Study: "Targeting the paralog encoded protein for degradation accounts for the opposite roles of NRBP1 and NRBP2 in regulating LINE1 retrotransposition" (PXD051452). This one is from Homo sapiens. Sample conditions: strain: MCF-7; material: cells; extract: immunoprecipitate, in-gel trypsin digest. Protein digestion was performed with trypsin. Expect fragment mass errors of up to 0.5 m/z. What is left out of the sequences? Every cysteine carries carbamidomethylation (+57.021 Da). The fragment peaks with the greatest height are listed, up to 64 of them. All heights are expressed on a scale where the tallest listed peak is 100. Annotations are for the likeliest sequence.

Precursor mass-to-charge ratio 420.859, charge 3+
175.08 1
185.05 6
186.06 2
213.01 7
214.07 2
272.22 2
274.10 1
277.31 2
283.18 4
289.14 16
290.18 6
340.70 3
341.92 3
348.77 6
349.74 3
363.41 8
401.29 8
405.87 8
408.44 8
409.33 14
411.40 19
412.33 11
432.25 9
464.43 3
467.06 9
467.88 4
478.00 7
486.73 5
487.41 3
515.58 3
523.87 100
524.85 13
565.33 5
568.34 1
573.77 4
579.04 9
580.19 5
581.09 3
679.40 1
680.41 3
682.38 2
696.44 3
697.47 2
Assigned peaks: y2+ = 289.14, y4+ = 565.33, y5+ = 680.41, y5++ = 340.70, y8++ = 523.87, y9++ = 573.77, b6+ = 696.44, b6++ = 348.77, b8++ = 486.73, y3-NH3+ = 401.29, b6+ 13C = 697.47
Peptide matches: {"NVHSE[Methyl]DFENR": "85%", "another sequence or form": "15%"}
Mods: methylation on E5
Chemical formula: C52H77N17O20
Monoisotopic mass: 1259.5531 Da
Bond coverage: 5 of 9
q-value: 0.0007
From protein: Activity-dependent neuroprotector homeobox protein (ADNP, Q9H2P0)
Species: Homo sapiens
Neutral mass: 1259.555 Da